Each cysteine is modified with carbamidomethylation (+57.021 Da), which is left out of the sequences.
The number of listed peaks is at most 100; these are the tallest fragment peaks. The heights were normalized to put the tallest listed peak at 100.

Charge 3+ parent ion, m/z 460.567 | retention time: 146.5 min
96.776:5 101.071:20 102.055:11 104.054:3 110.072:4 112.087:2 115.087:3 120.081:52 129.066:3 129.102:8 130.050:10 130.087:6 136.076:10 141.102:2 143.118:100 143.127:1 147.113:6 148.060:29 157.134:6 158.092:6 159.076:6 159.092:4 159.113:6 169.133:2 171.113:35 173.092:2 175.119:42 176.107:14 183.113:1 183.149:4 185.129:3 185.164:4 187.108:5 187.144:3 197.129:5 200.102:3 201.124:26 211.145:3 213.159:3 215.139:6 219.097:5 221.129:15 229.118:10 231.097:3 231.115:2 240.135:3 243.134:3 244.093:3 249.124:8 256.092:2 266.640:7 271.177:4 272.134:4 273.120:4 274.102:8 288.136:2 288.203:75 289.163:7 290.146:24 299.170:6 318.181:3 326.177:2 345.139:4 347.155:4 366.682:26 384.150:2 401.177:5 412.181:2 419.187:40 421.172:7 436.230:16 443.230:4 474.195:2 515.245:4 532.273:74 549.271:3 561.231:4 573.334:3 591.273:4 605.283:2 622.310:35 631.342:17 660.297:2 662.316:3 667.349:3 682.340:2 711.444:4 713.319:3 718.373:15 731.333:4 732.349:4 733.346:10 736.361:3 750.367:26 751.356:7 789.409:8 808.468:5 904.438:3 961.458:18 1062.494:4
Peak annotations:
m/z 175.119: y1
m/z 290.146: y2
m/z 419.187: y3
m/z 532.273: y4
m/z 266.640: y4(2+)
m/z 631.342: y5
m/z 718.373: y6
m/z 789.409: y7
m/z 904.438: y8
m/z 961.458: y9
m/z 171.113: b2
m/z 318.181: b3
m/z 591.273: b6
m/z 662.316: b7
m/z 158.092: y1-NH3
m/z 272.134: y2-H2O
m/z 273.120: y2-NH3
m/z 401.177: y3-H2O
m/z 515.245: y4-NH3
m/z 731.333: b8-H2O
m/z 143.118: a2
m/z 159.076: internal TG
m/z 159.113: internal SV-CO
m/z 185.164: internal VL-CO
m/z 187.108: internal SV
m/z 213.159: internal VL
m/z 215.139: internal LE-CO
m/z 221.129: internal FT-CO
m/z 243.134: internal LE
m/z 244.093: internal GDA
m/z 249.124: internal FT
m/z 256.092: internal TGD-H2O
m/z 274.102: internal TGD
m/z 345.139: internal TGDA
m/z 421.172: internal FTGD
m/z 102.055: imm E
m/z 112.087: imm R-NH3
m/z 120.081: imm F
Match: AVFTGDASVLEDR, 0.99
Modified residues: none; Formula: C59H94N16O22; Cleavages seen: 11 of 12; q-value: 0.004; Observed mass: 1378.679 Da; Specificity: one end was not made by the enzyme; Stretches of unproven order: A1-V2

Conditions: Protease: trypsin. Acquired on Q Exactive with HCD.